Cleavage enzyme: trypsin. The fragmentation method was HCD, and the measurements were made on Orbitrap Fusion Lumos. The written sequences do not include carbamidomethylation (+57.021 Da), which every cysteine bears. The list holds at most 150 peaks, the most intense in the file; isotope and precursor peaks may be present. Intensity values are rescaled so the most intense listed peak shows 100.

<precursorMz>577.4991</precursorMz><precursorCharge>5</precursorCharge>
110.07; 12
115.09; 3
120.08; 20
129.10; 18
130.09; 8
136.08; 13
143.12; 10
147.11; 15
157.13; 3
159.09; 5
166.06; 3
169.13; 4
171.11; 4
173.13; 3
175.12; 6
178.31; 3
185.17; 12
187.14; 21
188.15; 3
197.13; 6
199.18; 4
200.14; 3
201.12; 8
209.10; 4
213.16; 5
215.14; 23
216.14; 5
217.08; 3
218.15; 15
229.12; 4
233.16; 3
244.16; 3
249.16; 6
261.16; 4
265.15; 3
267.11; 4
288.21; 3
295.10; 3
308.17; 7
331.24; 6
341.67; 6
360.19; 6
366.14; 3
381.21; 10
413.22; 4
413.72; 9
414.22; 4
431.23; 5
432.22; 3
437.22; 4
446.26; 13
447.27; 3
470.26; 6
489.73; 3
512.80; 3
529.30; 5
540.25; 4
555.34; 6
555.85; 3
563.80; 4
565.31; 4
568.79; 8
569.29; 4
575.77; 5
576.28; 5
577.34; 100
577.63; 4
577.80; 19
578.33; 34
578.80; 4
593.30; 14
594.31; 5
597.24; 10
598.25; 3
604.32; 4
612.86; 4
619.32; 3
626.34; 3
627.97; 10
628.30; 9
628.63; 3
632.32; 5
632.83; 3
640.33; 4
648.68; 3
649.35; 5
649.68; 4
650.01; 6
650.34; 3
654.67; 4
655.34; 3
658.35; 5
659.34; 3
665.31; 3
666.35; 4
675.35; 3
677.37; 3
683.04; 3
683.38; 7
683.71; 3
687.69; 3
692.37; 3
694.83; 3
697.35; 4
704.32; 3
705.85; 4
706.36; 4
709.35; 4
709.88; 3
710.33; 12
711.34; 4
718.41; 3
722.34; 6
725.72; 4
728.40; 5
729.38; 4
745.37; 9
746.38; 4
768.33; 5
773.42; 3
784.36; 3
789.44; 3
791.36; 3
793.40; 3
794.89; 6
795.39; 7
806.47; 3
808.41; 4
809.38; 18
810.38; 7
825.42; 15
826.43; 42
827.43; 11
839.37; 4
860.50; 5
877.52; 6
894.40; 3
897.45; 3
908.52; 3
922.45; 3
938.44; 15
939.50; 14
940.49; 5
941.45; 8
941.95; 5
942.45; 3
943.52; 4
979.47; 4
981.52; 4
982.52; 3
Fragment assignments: 147.11 y1, 218.15 y2, 331.24 y3, 446.26 y4, 593.30 y5, 722.34 y6, 809.38 y7, 922.45 y8, 979.47 y9, 649.35 y17³⁺, 687.69 y18³⁺, 171.11 b2, 308.17 b3, 437.22 b4, 710.33 b6, 938.44 b8, 604.32 b10²⁺, 981.52 b17²⁺, 654.67 b17³⁺, 692.37 b18³⁺, 129.10 y1-H2O, 130.09 y1-NH3, 200.14 y2-H2O, 201.12 y2-NH3, 745.37 y7-CH4SO, 791.36 y7-H2O, 143.12 a2, 110.07 immonium H, 447.27 y4 M+1, 594.31 y5 M+1, 649.68 y17³⁺ M+1, 650.01 y17³⁺ M+2, 650.34 y17³⁺ M+3, 711.34 b6 M+1, 746.38 y7-CH4SO M+1, 810.38 y7 M+1
Interpretation: VAHECILDIRPLKEETGISEM[Oxidation]DIAK
Match confidence: very high
Lower-ranked matches: none close
Modifications: oxidation on M21 | Molecular formula: C123H207N33O42S2 | Precursor error: +2.5 ppm | Residues the ladder does not order: V1-A2, C5-I6, I9-R10, P11-T16